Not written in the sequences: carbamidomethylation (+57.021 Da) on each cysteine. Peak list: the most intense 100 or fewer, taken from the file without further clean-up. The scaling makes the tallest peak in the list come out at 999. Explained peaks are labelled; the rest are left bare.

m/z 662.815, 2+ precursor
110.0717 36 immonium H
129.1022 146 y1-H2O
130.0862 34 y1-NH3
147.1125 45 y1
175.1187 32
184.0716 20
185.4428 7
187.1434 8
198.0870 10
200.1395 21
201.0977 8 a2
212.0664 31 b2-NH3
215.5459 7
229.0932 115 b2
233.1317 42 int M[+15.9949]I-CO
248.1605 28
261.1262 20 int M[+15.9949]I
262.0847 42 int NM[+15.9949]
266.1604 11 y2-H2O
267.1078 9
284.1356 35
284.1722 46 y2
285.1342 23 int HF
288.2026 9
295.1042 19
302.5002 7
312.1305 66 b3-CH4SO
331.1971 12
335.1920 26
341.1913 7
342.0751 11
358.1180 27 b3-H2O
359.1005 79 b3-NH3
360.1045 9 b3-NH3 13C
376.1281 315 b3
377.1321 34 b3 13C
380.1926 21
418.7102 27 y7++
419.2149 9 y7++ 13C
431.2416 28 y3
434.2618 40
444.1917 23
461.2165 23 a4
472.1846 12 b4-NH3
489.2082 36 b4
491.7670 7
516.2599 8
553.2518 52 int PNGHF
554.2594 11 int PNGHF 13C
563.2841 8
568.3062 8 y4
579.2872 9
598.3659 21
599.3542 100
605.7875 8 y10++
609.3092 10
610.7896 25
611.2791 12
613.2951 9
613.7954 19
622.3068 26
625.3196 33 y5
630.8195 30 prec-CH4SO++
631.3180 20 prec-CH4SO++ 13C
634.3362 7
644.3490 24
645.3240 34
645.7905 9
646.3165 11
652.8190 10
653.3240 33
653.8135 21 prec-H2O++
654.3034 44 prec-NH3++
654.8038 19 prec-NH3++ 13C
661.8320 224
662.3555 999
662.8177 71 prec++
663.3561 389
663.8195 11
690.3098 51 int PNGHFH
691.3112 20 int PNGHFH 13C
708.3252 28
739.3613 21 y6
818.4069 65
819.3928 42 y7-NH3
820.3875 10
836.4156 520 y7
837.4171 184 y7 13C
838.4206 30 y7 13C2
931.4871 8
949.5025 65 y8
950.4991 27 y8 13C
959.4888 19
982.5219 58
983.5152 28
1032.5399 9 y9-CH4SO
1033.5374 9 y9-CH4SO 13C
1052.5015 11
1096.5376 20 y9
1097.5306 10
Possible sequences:
* NNM[+15.9949]IPNGHFHK, probability 99%
PTMs: oxidation on M3 | Calculated monoisotopic mass: 1323.6142 Da | Explained intensity: 50% | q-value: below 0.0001 | Species: Nasonia vitripennis | Precursor neutral mass: 1323.615 Da | Residues whose order the peaks leave open: none

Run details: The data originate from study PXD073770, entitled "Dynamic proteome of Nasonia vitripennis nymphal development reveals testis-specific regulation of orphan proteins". The specimen is from Nasonia vitripennis. Enzymatic digestion was performed using trypsin. Analysis was carried out on Q Exactive HF.